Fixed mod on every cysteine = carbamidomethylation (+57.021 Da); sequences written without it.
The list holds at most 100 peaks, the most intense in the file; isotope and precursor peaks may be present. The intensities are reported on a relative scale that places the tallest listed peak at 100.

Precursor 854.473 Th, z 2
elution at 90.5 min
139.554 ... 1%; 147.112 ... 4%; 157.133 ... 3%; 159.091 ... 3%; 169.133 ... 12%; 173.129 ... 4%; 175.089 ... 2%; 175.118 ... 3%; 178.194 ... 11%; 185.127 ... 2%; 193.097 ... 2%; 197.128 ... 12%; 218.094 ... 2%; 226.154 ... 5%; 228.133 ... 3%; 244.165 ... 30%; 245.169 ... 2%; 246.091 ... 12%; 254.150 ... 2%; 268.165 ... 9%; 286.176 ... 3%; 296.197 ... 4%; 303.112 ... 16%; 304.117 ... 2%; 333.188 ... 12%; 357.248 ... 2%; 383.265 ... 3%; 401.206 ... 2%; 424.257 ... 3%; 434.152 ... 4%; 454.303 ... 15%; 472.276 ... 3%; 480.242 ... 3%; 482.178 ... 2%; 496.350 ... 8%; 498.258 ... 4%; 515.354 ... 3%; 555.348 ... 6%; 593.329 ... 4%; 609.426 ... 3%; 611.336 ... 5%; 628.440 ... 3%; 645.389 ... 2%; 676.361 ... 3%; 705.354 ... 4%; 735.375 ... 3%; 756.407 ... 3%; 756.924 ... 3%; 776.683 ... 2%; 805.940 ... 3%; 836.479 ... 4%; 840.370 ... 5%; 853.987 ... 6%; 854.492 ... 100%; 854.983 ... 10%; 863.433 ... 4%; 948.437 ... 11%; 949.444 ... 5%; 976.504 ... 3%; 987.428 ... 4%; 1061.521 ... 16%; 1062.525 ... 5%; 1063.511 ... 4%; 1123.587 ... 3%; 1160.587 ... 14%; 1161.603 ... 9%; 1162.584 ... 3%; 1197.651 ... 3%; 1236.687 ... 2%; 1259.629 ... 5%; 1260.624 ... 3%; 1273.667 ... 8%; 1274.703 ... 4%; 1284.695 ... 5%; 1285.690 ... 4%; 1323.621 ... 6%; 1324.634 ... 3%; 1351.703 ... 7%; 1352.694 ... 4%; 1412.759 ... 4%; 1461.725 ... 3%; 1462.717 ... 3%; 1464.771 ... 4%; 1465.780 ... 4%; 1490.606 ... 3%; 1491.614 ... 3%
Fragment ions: 147.11 -> y1+ | 244.17 -> y2+ | 357.25 -> y3+ | 472.28 -> y4+ | 1197.65 -> y10+ | 1284.70 -> y11+ | 1412.76 -> y12+ | 756.41 -> y13++ | 805.94 -> y14++ | 197.13 -> b2+ | 296.20 -> b3+ | 424.26 -> b4+ | 863.43 -> b8+ | 976.50 -> b9+ | 1123.59 -> b10+ | 1236.69 -> b11+ | 1351.70 -> b12+ | 676.36 -> b12++ | 1464.77 -> b13+ | 226.15 -> y2-H2O+ | 480.24 -> b9-NH3++ | 169.13 -> a2+ | 245.17 -> y2+ iso1 | 1285.69 -> y11+ iso1 | 1465.78 -> b13+ iso1
Proposed sequence: PVVQSSQHLFLDLPK 98%
Modifications: none
Monoisotopic mass: 1706.9356 Da
Bond coverage: 12 of 14
Source protein: Methionine--tRNA ligase, cytoplasmic (MARS1, P56192)
Location: 442-456
Taxon: Homo sapiens
Specificity: one end was not made by the enzyme

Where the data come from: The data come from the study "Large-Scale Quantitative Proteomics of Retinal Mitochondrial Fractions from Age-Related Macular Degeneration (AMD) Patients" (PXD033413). The sample comes from Homo sapiens. Sample conditions: material: retinal pigment epithelium, organelle-enriched fraction; clinical group: no AMD (Minnesota Grading System stage 1). Proteins were cut into peptides with trypsin. The peptides were measured on Orbitrap Fusion Lumos.